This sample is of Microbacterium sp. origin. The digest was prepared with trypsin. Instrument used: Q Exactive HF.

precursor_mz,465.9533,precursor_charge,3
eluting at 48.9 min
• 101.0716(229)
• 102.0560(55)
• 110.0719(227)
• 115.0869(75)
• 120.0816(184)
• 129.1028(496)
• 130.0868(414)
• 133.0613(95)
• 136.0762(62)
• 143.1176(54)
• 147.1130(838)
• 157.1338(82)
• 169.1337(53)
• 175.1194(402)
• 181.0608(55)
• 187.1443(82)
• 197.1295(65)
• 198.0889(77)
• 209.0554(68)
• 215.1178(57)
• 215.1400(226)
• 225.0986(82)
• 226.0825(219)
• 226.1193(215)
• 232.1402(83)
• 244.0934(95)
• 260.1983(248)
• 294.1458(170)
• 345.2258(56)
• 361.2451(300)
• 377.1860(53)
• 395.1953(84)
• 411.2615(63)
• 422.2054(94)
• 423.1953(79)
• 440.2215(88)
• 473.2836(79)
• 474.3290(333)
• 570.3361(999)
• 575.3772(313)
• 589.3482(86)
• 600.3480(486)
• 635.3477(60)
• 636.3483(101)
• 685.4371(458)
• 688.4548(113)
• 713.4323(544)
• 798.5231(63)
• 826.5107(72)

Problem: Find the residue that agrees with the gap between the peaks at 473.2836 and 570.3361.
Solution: Between the peaks lies a gap of 97.0525, matching proline (P), for which the residue mass is 97.0528.

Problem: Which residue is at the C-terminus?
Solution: Arginine (R).

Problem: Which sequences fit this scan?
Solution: RLTATGILPQVAR - 99%

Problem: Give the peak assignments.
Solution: imm(Q) (101.0716); y1 (175.1194); y3 (345.2258); y4 (473.2836); y5 (570.3361); b6 (600.3480); a7 (685.4371); b7 (713.4323); a8 (798.5231); b8 (826.5107)

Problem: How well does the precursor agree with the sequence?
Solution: Taking 465.9525 as the calculated m/z, the error equals +1.6 ppm.

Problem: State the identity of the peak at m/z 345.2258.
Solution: The peak at m/z 345.2258 is the ion y3, which here means the last 3 residues (VAR), charge 1+.